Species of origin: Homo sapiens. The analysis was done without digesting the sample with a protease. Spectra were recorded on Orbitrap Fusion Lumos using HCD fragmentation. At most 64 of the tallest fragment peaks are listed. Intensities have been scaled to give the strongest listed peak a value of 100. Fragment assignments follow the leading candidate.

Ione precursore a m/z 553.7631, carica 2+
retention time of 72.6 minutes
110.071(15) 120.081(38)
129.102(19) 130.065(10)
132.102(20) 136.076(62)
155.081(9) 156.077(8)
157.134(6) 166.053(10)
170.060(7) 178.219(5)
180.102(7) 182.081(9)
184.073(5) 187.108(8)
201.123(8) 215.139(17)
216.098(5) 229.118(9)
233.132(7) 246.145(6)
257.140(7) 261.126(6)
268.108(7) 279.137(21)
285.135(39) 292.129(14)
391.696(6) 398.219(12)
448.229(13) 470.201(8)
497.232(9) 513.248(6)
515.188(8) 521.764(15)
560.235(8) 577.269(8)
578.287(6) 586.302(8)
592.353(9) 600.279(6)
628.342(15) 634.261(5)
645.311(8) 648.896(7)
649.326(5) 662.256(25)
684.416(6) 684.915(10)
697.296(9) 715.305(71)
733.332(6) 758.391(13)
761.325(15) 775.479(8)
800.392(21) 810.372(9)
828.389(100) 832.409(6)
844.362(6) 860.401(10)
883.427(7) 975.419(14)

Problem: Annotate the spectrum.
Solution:
132.102 y1 +L
279.137 y2 +M(+15.99)
285.135 b2 +FH
398.219 b3 +L
513.248 b4 +D
600.279 b5 +S
715.305 b6 +D
828.389 b7 +L
975.419 b8 +M(+15.99)
215.139 y2-CH4SO
261.126 y2-H2O
645.311 y6-CH4SO
758.391 y7-CH4SO
697.296 b6-H2O
810.372 b7-H2O
257.140 a2
800.392 a7
521.764 prec-CH4SO²⁺
201.123 int. LD-CO
229.118 int. LD
110.071 imm. H
120.081 imm. F

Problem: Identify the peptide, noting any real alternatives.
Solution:
1) FHLDSDLM(+15.99)L - confident

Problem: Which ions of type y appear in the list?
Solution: y1 and y2.